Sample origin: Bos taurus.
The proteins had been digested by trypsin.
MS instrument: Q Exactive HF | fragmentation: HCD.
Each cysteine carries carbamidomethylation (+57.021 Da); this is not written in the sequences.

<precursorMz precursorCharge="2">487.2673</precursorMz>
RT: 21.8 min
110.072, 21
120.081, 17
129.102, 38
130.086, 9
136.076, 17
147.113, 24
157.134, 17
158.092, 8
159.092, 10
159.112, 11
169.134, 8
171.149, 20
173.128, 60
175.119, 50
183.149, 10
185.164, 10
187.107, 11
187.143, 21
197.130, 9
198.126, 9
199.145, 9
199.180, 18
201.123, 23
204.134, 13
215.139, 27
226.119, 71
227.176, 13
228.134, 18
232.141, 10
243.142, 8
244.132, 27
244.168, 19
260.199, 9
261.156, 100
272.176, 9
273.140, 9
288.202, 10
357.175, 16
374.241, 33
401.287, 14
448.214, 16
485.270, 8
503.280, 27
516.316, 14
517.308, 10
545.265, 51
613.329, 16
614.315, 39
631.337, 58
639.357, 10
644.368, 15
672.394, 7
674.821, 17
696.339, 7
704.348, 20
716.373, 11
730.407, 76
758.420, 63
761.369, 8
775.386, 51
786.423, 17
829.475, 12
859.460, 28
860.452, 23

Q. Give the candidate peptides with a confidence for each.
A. GSVVQELGGK
Chance of being right: 0.99

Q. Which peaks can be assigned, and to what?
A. 129.102 (y1-H2O), 130.086 (y1-NH3), 147.113 (y1), 187.107 (y2-NH3), 204.134 (y2), 226.119 (b3-H2O), 228.134 (internal LGG), 243.142 (y5-H2O^2), 244.132 (b3), 261.156 (y3), 357.175 (internal VQE), 374.241 (y4), 485.270 (y5-H2O), 503.280 (y5), 613.329 (y6-H2O), 614.315 (y6-NH3), 631.337 (y6), 730.407 (y7), 829.475 (y8)

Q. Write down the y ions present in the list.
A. y1, y2, y3, y4, y5, y6, y7 and y8.

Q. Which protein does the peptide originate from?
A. Laminin subunit gamma-2 (LAMC2, A0AAA9ST58), residues 809 to 818.